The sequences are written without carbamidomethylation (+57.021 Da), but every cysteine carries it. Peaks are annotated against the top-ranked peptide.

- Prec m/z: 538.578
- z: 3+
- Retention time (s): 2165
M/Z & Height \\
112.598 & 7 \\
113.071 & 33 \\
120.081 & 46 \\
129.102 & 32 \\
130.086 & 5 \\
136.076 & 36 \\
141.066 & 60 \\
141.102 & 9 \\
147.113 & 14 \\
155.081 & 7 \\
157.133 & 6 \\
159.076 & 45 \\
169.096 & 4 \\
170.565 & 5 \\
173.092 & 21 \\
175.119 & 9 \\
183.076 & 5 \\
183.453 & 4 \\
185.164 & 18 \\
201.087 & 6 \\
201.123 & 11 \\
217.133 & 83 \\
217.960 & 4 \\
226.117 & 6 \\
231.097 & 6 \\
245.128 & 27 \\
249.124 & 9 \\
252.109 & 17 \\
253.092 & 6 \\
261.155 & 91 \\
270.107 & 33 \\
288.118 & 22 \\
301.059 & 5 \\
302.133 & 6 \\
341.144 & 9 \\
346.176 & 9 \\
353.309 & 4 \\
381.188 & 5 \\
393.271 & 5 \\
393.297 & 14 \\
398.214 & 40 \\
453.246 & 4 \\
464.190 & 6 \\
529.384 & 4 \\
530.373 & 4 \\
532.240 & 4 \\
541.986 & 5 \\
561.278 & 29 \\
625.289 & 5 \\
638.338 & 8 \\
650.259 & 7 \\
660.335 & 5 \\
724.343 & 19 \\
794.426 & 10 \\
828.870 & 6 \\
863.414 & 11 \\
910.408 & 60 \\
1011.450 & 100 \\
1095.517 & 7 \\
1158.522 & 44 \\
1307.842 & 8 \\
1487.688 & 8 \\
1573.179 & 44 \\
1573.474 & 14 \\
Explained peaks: immonium F (120.081) | y1-H2O (129.102) | y1-NH3 (130.086) | immonium Y (136.076) | b2-H2O (141.066) | int(AP-CO) (141.102) | y1 (147.113) | b2 (159.076) | int(AP) (169.096) | int(EA-CO) (173.092) | int(EA-H2O) (183.076) | int(EA) (201.087) | int(PF-CO) (217.133) | int(TE) (231.097) | int(PF) (245.128) | int(FT) (249.124) | int(HN) (252.109) | y2 (261.155) | b3-H2O (270.107) | b3 (288.118) | int(TEA) (302.133) | b4-H2O (341.144) | int(PFT) (346.176) | y3-NH3 (381.188) | y3 (398.214) | int(YYH) (464.190) | int(PFTGE) (532.240) | y4 (561.278) | y5 (724.343) | y7 (910.408) | y8 (1011.450) | y9 (1158.522)
Rank 1: GTEAPFTGEYYHNK [99%]
Mods: none | Molecular formula: C73H100N18O24 | Theoretical neutral mass: 1612.7158 Da | Explained intensity: 75% | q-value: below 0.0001 | Protein match: Peptide-methionine (R)-S-oxide reductase (A0A3Q0KSP6) | Location: 43-56 | Residues the ladder does not order: G1-T2, A4-P5, G8-E9

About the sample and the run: Sample: Schistosoma mansoni. Experimental condition: material: esophageal fragment of adult worm; time: adult, 45 days after mouse infection. Proteins were digested with trypsin. The spectra were recorded on Q Exactive HF.